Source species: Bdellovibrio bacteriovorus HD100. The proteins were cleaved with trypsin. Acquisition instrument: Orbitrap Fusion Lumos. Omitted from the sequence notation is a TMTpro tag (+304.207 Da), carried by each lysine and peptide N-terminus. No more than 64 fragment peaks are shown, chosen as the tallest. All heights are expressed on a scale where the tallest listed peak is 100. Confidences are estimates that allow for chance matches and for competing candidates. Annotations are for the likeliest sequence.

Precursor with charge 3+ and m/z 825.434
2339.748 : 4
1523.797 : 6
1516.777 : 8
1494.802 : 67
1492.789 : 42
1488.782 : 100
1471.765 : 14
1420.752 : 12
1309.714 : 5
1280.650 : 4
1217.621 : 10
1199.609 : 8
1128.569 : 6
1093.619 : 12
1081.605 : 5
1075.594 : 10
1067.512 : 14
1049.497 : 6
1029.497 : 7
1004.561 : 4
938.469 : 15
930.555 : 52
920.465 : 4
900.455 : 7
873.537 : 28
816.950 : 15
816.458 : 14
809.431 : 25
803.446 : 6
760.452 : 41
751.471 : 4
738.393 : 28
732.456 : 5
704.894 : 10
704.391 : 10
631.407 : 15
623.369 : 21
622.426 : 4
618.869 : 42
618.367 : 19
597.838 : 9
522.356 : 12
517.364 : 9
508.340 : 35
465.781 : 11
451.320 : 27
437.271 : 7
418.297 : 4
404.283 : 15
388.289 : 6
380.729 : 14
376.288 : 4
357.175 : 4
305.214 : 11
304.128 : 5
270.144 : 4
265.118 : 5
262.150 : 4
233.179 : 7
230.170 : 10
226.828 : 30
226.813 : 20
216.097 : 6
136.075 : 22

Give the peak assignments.
y1 +K 451.320
y2 +G 508.340
y3 +D 623.369
y4 +D 738.393
y5 +A 809.431
y6 +E 938.469
y7 +E 1067.512
b1 +V 404.283
b2 +L 517.364
b3 +N 631.407
b4 +E 760.452
b5 +L 873.537
b6 +G 930.555
b7 +Y 1093.619
y6-H2O 920.465
y7-H2O 1049.497
b7-H2O 1075.594
a1 376.288
a4 732.456
int LNE 357.175
imm(Y) 136.075
cleaved tag 305.214

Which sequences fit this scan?
VLNELGYTNVEEADDGK
Confidence in the match: confident

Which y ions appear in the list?
y1, y2, y3, y4, y5, y6 and y7.

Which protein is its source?
Chemotaxis protein CheY (cheY, Q6MM23), residues 37 to 53.

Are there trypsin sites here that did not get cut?
Zero missed sites.